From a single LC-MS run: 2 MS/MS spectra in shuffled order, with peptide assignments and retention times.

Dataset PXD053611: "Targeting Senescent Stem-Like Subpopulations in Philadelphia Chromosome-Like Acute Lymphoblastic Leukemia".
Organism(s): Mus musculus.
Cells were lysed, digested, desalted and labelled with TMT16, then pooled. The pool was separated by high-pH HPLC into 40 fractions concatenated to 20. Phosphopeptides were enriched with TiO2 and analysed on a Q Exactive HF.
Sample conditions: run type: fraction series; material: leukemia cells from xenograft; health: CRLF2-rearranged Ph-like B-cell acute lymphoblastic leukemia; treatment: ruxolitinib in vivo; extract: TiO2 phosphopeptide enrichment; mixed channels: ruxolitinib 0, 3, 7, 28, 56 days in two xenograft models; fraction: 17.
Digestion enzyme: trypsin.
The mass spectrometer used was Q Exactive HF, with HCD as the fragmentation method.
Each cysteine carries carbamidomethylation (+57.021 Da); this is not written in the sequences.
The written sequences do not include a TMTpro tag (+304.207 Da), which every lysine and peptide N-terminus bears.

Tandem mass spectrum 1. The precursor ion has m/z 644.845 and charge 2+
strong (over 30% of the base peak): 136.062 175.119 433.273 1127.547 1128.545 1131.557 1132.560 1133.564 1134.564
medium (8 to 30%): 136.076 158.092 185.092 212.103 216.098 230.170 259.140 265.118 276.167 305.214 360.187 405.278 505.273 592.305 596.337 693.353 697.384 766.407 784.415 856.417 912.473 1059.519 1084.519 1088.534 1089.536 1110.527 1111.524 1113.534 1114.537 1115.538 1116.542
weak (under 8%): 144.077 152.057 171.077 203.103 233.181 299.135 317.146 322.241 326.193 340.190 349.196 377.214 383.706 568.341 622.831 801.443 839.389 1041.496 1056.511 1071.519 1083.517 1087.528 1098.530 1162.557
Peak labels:
y1 175.119
y2 276.167
y3 377.214
y4 505.273
y5 592.305
y6 693.353
y7 856.417
b1 433.273
b2 596.337
b3 697.384
b4 784.415
b5 912.473
y1-17 158.092
y2-17 259.140
y3-17 360.187
y7-17 839.389
b4-18 766.407
a1 405.278
a2 568.341
internal TSQ-18 299.135
internal TSQ 317.146
Y immonium 136.076
cleaved tag 305.214
Interpretation: QYTSQTTR (confident, 99%)
tR = 15.6 min

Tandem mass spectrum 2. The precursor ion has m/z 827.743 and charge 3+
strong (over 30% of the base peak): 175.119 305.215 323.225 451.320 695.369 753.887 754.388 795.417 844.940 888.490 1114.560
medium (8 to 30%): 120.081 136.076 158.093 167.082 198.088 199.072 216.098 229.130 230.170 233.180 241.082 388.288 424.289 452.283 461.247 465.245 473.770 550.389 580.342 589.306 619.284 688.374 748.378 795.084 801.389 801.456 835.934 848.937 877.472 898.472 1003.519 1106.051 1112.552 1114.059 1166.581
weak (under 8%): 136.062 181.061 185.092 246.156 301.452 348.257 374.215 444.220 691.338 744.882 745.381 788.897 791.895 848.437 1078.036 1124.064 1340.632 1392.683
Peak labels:
y1 175.119
y2 246.156
y3 374.215
y4 461.247
y5 589.306
y6 688.374
y7 801.456
y8 888.490
y9 1003.519
y10 1166.581
y13^2 753.887
b1 452.283
b2 580.342
b3 695.369
y1-17 158.093
y2-17 229.130
y4-17 444.220
y12-17 1392.683
y13-18^2 744.882
y13-17^2 745.381
y15-98^2 844.940
b5-98 877.472
b10-98^2 748.378
b11-98^2 791.895
b12-98^2 848.437
a1 424.289
prec-98^3 795.084
internal PS-18 167.082
internal PS 185.092
internal QS-18 198.088
internal QS 216.098
internal PSRYD 619.284
F immonium 120.081
Y immonium 136.076
cleaved tag 305.215
y13^2 13C 754.388
b12-98^2 13C 848.937
Interpretation: FQDLS[+79.9663]PSRYDSLVQSQAR (confident, 98%)
tR = 91.4 min